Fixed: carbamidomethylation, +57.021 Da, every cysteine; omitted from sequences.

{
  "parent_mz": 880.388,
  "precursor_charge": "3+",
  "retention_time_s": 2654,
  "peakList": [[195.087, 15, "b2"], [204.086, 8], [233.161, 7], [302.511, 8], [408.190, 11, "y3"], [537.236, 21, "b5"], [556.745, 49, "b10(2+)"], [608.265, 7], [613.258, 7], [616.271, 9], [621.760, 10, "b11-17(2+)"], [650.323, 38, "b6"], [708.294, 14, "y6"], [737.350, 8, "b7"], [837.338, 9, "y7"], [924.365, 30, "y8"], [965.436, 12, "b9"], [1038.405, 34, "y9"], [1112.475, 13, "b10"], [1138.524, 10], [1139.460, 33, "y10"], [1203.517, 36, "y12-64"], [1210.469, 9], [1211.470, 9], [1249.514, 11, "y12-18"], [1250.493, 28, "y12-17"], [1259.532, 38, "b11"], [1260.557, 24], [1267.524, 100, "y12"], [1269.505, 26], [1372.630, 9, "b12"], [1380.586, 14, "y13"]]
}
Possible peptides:
1) GHLDNISNNM(+15.99)FIGATNSENGEM(+15.99)NK | firm
Chemical formula: C106H167N33O42S2 | Matched intensity: 81% | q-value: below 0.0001 | Organism: Nasonia vitripennis | Measured neutral mass: 2638.142 Da

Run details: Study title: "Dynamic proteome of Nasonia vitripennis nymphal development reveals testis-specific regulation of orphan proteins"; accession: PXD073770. In terms of species, the sample is from Nasonia vitripennis. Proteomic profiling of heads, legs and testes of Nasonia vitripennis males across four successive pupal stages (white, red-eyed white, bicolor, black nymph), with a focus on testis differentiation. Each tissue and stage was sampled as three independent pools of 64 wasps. The protease used was trypsin. Spectra from Q Exactive HF.